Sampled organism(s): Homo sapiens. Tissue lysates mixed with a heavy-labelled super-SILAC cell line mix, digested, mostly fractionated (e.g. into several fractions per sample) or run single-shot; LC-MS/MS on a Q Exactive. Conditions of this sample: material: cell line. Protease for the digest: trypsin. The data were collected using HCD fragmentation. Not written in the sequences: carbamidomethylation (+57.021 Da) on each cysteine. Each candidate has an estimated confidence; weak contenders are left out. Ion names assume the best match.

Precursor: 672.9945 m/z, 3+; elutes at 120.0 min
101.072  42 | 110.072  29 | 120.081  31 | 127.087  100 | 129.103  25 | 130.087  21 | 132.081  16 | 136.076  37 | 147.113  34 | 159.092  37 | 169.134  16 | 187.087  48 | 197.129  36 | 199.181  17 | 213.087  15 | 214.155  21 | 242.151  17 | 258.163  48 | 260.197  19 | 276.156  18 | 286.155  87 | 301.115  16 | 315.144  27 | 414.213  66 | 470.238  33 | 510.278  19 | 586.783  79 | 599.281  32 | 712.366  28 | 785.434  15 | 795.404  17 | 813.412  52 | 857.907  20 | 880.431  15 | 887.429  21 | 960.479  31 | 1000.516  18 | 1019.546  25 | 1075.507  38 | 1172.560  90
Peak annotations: [(101.072, "Q immonium"), (110.072, "H immonium"), (120.081, "F immonium"), (129.103, "y1-H2O"), (130.087, "y1-NH3"), (147.113, "y1"), (159.092, "W immonium"), (213.087, "internal PN[Deamidated]"), (214.155, "internal QL-CO"), (242.151, "internal QL"), (258.163, "a2"), (276.156, "y2"), (286.155, "b2"), (315.144, "internal WQ"), (414.213, "b3"), (470.238, "y4"), (586.783, "y10^2"), (599.281, "y5"), (712.366, "y6"), (795.404, "y7-H2O"), (813.412, "y7"), (857.907, "y16-NH3^2"), (960.479, "y8"), (1075.507, "y9"), (1172.560, "y10")]
Ranking:
1. VWQLGSSSPN[Deamidated]FTLEGHEK (99%)
Modified residues: deamidation on N10
Monoisotopic mass: 2015.9589 Da
Precursor mass error: +1.4 ppm
Matched intensity: 69%
Bonds covered: 11 of 17
From protein: Coatomer subunit beta' (COPB2, P35606)
Organism: Homo sapiens